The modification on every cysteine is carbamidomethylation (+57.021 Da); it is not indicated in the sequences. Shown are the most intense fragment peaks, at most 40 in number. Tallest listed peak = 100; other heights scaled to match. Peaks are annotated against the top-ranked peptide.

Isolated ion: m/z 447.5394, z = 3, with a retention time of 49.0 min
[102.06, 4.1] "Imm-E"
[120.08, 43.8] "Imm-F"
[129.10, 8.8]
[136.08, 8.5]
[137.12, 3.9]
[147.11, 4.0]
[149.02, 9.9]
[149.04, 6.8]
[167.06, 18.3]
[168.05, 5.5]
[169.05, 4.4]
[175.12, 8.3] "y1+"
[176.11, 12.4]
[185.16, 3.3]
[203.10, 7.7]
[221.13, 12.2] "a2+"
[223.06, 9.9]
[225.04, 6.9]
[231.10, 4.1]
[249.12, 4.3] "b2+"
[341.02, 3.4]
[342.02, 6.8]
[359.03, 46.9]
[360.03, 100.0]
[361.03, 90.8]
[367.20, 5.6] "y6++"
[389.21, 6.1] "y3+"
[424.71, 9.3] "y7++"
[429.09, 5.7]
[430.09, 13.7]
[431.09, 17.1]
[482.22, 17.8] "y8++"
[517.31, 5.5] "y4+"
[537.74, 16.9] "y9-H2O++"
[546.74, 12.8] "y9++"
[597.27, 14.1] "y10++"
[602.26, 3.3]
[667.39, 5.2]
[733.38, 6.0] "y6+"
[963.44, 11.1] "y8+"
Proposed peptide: FTEN[+0.9840]DSEKVDR
Est. probability: 99%
Modified residues: deamidation on N4
Chemical formula: C55H85N15O24
Share of listed intensity explained: 30%
Bond coverage: 8 of 10
Source protein: Beta-catenin-like protein 1 (CTNNBL1, Q8WYA6)
Residues: 430-440
Residues the ladder does not order: S6-E7, V9-D10

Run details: Sample: Homo sapiens. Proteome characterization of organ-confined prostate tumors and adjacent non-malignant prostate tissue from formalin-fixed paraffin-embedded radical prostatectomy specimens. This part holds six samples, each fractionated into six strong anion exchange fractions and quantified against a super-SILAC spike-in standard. Recorded for this sample: material: prostate tissue, FFPE radical prostatectomy; extract: whole cell protein extract, FASP digest; method: super-SILAC spike-in, SAX fractionation, Q Exactive. Proteolysis: trypsin. Ions fragmented via HCD.